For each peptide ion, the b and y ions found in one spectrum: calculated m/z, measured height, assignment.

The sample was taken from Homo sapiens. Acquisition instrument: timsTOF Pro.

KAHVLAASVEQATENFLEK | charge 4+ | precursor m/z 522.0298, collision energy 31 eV
436.267	55	b4
549.351	55	b5
620.388	100	b6
650.351	45	y5
691.425	66	b7
778.457	34	b8
779.393	38	y6
877.525	66	b9
880.441	81	y7
951.478	6	y8
1006.568	29	b10

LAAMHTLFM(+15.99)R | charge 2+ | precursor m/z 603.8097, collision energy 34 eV
256.166	76	b3
524.265	50	b5
582.307	84	y4
625.313	26	b6
683.354	100	y5
738.397	54	b7
820.413	47	y6
885.465	17	b8
1022.491	45	y8

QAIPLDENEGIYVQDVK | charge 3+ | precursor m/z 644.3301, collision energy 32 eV
361.208	100	y3
588.335	73	y5
751.398	90	y6
767.393	45	b7
809.902	97	y14^2
921.504	82	y8
1067.500	56	b10